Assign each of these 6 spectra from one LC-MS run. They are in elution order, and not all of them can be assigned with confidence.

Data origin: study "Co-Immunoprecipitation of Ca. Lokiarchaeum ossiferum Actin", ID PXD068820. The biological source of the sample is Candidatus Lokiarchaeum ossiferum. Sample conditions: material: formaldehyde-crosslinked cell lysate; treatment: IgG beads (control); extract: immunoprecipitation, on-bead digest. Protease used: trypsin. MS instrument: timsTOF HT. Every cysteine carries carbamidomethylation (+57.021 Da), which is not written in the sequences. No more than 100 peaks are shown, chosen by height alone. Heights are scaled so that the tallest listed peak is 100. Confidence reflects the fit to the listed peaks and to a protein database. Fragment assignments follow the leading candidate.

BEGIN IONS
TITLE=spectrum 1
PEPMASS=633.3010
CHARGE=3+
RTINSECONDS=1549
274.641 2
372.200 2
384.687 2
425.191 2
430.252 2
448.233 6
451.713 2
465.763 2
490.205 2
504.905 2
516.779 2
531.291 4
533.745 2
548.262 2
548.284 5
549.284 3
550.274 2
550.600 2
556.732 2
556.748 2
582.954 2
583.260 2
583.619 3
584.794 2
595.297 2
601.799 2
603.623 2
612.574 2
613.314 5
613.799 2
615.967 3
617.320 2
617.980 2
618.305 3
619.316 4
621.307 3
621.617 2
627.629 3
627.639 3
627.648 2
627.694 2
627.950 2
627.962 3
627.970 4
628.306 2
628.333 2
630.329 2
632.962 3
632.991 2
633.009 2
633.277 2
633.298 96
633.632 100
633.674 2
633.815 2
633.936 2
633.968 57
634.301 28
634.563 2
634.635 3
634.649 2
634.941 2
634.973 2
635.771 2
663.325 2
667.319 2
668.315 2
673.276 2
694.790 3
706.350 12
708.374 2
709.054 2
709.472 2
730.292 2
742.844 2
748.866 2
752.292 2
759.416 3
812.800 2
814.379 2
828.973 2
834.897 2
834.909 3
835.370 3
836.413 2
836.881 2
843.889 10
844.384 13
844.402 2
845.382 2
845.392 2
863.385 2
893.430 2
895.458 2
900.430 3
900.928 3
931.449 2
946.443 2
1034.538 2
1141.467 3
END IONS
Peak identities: no assignments
Putative peptide: unassigned

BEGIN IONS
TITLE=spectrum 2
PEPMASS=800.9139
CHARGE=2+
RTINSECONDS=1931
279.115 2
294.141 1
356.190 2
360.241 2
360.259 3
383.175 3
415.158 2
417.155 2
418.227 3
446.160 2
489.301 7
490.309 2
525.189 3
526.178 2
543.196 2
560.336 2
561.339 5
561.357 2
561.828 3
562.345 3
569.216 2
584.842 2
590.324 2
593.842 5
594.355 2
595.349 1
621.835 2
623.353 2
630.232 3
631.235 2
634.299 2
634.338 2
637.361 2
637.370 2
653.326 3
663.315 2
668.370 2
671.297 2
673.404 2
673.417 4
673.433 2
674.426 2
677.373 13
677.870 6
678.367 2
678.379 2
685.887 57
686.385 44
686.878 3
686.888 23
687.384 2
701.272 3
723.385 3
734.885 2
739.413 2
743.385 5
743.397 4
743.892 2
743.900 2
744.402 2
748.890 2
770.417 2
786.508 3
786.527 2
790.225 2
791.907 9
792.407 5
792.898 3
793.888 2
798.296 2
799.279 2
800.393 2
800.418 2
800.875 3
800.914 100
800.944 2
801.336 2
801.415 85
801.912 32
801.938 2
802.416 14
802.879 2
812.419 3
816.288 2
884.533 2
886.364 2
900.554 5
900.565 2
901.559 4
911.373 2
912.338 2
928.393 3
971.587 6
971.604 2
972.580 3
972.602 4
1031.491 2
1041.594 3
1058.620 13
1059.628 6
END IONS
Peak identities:
  360.26 y3 +AK[Methyl]K
  489.30 y4 +E
  560.34 y5 +A
  673.42 y6 +L
  786.51 y7 +L
  900.55 y8 +N
  971.59 y9 +A
  1058.62 y10 +S
  593.84 y11^2 +Q
  637.36 y12^2 +S
  685.89 y13^2 +P
  743.40 y14^2 +D
  543.20 b5
  630.23 b6 +S
  701.27 b7 +A
  928.39 b9 +NL
  1041.59 y10-NH3
  584.84 y11-H2O^2
  677.37 y13-NH3^2
  734.89 y14-NH3^2
  525.19 b5-H2O
  526.18 b5-NH3
  798.30 b8-NH3
  911.37 b9-NH3
  791.91 precursor-H2O^2
  800.91 precursor^2
  631.24 b6 13C
  674.43 y6 13C
  677.87 y13-NH3^2 13C
  678.37 y13-NH3^2 13C2
  686.39 y13^2 13C
  686.89 y13^2 13C2
  687.38 y13^2 13C3
  743.90 y14^2 13C
  744.40 y14^2 13C2
  792.41 precursor-H2O^2 13C
  801.42 precursor^2 13C
  801.91 precursor^2 13C2
  802.42 precursor^2 13C3
  901.56 y8 13C
  1059.63 y10 13C
Putative peptide: DDPSQSANLLAEAK[Methyl]K
Reliability: 75%
Next best: DDPSQSANLLAEAKK[Methyl] [5%]
Protein match: Immunoglobulin G-binding protein A (spa, P38507)

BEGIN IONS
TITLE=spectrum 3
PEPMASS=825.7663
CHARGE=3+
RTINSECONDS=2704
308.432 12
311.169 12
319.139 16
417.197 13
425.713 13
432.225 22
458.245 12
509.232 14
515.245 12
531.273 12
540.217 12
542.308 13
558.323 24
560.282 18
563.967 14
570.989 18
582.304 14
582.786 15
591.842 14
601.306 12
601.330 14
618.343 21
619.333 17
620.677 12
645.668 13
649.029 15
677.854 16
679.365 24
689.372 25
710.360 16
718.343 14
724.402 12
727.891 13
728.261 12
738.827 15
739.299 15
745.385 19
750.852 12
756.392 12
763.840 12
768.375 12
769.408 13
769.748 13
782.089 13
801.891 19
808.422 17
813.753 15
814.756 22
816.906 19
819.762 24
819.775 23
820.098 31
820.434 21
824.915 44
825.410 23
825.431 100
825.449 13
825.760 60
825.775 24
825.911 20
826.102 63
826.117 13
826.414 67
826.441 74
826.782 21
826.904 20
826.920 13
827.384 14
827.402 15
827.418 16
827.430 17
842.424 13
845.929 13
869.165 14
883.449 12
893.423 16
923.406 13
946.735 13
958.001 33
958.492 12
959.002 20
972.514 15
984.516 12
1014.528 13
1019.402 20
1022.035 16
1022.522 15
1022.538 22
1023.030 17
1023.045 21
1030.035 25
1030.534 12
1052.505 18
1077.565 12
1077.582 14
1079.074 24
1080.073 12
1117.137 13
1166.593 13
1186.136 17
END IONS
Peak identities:
  679.37 y13^2
  1022.54 y19^2
  1079.07 y20^2 +I
  319.14 b3 +NGF
  432.23 b4 +I
  560.28 b5 +Q
  727.89 y14-H2O^2
  750.85 b14-H2O^2
  819.76 precursor-H2O^3
  825.76 precursor^3
  820.10 precursor-H2O^3 13C
  820.43 precursor-H2O^3 13C2
  1023.05 y19^2 13C
Putative peptide: NGFIQSLKDDPSQ[Deamidated]SANLLAEAKK
Reliability: 30%
Next best: NGFIQ[Deamidated]SLKDDPSQSANLLAEAKK [5%]

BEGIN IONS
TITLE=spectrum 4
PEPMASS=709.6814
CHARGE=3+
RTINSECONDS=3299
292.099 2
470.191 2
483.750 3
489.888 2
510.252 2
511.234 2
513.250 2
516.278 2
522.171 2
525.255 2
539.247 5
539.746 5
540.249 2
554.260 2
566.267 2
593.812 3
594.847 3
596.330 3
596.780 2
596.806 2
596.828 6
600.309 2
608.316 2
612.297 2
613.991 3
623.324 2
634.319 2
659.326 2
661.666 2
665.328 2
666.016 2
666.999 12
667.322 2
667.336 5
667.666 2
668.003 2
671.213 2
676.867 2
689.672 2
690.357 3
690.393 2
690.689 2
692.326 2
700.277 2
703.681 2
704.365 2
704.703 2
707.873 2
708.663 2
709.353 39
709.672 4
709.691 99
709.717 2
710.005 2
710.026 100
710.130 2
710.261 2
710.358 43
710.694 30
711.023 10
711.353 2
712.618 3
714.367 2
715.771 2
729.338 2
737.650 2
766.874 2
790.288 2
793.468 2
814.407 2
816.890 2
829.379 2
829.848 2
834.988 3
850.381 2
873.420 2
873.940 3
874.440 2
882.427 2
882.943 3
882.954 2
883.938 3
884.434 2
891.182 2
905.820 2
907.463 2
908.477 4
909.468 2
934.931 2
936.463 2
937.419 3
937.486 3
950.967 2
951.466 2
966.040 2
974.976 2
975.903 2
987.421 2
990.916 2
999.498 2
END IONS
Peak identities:
  936.46 y8
  593.81 y10^2 +HL
  882.43 y15^2
  950.97 y16^2 +H
  634.32 y16^3
  999.50 y17^2 +P
  539.25 b10^2
  516.28 y9-H2O^2
  873.42 y15-H2O^2
  873.94 y15-NH3^2
  703.68 precursor-NH3^3
  709.35 precursor^3
  539.75 b10^2 13C
  540.25 b10^2 13C2
  709.69 precursor^3 13C
  710.03 precursor^3 13C2
  710.36 precursor^3 13C3
  874.44 y15-NH3^2 13C
  951.47 y16^2 13C
Putative peptide: GAPHPEFFGHLSEIVEFGR as its M+1 isotope
Reliability: 45%

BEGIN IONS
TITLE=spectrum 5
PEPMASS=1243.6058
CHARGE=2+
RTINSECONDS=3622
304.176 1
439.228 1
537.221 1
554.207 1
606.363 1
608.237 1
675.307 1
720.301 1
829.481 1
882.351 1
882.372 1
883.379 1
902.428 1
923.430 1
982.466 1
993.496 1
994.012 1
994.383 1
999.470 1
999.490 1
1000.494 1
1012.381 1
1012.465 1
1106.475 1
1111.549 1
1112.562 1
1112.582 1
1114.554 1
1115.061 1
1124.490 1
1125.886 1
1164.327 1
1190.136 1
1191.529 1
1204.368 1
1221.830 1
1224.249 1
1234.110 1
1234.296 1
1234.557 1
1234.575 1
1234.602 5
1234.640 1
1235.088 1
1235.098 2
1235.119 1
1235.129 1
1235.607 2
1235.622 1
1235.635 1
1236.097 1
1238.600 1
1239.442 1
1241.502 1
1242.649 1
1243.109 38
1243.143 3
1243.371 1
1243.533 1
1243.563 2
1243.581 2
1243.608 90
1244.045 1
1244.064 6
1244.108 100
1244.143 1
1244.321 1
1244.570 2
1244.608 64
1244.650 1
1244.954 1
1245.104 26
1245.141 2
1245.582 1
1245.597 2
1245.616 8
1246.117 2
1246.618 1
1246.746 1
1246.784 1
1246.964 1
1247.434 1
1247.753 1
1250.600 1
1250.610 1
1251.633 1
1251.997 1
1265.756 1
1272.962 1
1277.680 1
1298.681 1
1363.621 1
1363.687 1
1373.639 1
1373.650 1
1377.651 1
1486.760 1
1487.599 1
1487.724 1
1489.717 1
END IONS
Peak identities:
  675.31 y5
  902.43 y7 +NL
  999.49 y8 +P
  1112.56 y9 +L
  993.50 y16^2
  1115.06 y18^2 +QN[Deamidated]
  882.37 b7
  1124.49 b9 +EI
  1487.72 b12 +LHL
  982.47 y8-NH3
  994.38 b8-NH3
  1106.48 b9-H2O
  1234.60 precursor-H2O^2
  1235.09 precursor-NH3^2
  1243.61 precursor^2
  439.23 int. PNLN
  883.38 b7 13C
  1000.49 y8 13C
  1235.10 precursor-H2O^2 13C
  1235.61 precursor-H2O^2 13C2
  1244.11 precursor^2 13C
Putative peptide: EQQN[Deamidated]AFYEILHLPNLNEEQR
Reliability: 25%
Next best: EQ[Deamidated]QNAFYEILHLPNLNEEQR [20%]; EQQ[Deamidated]NAFYEILHLPNLNEEQR [10%]

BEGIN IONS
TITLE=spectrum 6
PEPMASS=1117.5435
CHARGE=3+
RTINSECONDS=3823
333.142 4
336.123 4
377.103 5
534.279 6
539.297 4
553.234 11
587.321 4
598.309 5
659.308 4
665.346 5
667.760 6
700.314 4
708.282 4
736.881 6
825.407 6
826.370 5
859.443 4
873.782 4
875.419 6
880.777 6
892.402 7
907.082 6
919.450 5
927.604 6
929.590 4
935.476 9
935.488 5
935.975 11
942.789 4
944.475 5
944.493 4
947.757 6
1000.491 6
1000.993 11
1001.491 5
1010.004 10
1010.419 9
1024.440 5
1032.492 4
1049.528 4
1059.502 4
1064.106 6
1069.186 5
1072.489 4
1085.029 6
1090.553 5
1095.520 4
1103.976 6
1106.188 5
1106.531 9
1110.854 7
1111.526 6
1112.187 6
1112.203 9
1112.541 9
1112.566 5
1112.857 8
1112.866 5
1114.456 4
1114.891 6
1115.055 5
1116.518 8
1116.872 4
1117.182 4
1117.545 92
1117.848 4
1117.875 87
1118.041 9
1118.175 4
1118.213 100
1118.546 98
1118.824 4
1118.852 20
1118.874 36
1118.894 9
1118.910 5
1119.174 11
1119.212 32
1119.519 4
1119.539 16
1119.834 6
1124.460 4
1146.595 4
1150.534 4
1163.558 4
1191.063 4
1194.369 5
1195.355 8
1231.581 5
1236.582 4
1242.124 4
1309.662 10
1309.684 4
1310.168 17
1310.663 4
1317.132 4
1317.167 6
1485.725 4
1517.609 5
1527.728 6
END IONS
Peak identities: no assignments
Putative peptide: unknown